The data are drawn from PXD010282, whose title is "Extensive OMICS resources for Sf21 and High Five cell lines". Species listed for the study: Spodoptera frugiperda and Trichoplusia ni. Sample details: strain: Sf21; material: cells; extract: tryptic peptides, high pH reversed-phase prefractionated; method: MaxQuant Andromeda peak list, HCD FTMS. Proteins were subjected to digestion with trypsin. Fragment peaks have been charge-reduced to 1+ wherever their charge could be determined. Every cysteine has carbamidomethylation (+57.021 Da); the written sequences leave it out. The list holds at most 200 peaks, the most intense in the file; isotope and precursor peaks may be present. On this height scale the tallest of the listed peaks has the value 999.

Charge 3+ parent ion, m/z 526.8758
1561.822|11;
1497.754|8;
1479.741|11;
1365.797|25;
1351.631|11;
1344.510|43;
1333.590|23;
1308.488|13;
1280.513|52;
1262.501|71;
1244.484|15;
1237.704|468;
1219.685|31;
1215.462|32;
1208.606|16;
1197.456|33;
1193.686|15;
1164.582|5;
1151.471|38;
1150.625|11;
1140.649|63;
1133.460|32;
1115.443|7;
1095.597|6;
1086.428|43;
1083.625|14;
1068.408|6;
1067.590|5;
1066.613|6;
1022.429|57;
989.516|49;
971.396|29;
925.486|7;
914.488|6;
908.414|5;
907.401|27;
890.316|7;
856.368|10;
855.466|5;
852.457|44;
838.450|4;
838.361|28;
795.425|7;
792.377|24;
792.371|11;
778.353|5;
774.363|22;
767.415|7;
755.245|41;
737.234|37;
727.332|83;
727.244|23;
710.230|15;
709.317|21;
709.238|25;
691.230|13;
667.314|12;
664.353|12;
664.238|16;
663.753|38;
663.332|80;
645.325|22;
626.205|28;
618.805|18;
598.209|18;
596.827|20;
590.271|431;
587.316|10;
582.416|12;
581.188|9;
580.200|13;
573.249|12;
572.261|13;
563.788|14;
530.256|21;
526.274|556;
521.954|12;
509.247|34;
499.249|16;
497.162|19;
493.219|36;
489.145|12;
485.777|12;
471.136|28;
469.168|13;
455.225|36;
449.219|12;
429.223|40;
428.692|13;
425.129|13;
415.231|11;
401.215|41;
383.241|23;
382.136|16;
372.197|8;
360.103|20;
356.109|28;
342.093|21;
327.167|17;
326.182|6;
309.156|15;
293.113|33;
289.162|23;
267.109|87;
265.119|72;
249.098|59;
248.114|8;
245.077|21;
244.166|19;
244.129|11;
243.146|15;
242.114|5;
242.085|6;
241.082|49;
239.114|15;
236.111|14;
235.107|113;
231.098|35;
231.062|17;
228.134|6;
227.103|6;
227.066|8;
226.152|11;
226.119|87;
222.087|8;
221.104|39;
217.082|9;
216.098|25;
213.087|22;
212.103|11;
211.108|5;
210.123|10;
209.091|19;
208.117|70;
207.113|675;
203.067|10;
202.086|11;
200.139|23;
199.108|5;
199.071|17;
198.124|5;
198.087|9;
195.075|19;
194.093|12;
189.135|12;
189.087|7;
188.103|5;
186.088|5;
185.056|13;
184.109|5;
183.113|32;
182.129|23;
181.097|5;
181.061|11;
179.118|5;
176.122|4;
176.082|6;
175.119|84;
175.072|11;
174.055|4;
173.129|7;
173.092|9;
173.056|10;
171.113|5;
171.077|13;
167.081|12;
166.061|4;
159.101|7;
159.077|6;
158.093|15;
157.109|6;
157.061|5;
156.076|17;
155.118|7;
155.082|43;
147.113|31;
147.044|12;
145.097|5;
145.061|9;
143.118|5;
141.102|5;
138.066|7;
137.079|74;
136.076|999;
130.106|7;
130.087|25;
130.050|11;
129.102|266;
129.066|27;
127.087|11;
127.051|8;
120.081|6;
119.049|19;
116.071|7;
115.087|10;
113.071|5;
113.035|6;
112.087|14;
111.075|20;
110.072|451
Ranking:
#1 AYEEDDEHPGM(ox)NR (prob. 98%)
Modifications: oxidation on M11 | Formula: C63H91N19O27S | Monoisotopic mass: 1577.6053 Da | Cleavages seen: 10 of 12 | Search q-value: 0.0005 | Cleavage: one end was not made by the enzyme
Labelled peaks:
175.119 y1
289.162 y2
493.219 y4
590.271 y5
727.332 y6
856.368 y7
428.692 y7^2
971.396 y8
1086.428 y9
1215.462 y10
1344.510 y11
235.107 b2
157.109 y1-H2O
158.093 y1-NH3
372.197 y3-CH4SO
429.223 y4-CH4SO
526.274 y5-CH4SO
573.249 y5-NH3
663.332 y6-CH4SO
792.377 y7-CH4SO
838.361 y7-H2O
907.401 y8-CH4SO
1022.429 y9-CH4SO
1151.471 y10-CH4SO
1197.456 y10-H2O
1280.513 y11-CH4SO
663.753 y11-H2O^2
207.113 a2
127.087 int(PG-CO)
155.082 int(PG)
203.067 int(DD-CO)
217.082 int(ED-CO)
227.066 int(ED-H2O)
231.062 int(DD)
239.114 int(EH-CO)
245.077 int(ED)
249.098 int(EH-H2O)
265.119 int(YE-CO)
267.109 int(EH)
293.113 int(YE)
342.093 int(EDD-H2O)
360.103 int(EDD)
382.136 int(DEH)
489.145 int(EEDD)
497.162 int(DDEH)
110.072 imm. H
112.087 imm. R-NH3
136.076 imm. Y
111.075 imm. H iso1
137.079 imm. Y iso1
176.122 y1 iso1
208.117 a2 iso1
236.111 b2 iso1